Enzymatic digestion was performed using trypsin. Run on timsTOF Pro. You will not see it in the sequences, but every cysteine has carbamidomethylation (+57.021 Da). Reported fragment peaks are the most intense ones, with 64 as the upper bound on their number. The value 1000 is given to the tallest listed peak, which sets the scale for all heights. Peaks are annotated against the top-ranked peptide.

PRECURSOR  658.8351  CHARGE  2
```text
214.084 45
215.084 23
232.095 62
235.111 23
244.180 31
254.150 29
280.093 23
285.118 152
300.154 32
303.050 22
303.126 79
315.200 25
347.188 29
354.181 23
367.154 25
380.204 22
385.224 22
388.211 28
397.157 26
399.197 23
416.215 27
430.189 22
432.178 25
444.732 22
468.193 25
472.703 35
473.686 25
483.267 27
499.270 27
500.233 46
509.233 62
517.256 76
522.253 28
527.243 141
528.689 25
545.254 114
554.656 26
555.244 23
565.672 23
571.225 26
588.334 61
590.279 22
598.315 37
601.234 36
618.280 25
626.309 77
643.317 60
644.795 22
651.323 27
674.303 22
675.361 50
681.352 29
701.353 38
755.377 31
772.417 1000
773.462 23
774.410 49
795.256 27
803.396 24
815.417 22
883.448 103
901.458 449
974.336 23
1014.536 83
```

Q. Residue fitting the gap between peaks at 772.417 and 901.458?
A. Peak-to-peak difference 129.041; matches glutamate (E), residue mass 129.043.

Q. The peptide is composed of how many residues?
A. Peptide length = 13 residues.

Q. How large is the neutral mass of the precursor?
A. (m/z − 1.00728) × 2 = 1315.656 Da.

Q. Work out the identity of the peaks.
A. 588.33 y5, 675.36 y6, 772.42 y7, 901.46 y8, 1014.54 y9, 232.10 b3, 303.13 b4, 416.22 b5, 545.25 b6, 883.45 y8-H2O, 499.27 y9-NH3^2, 214.08 b3-H2O, 285.12 b4-H2O, 527.24 b6-H2O, 517.26 a6, 430.19 SVEN internal, 626.31 PSVENV internal

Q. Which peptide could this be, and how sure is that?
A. SGSALEPSVENVK (99%)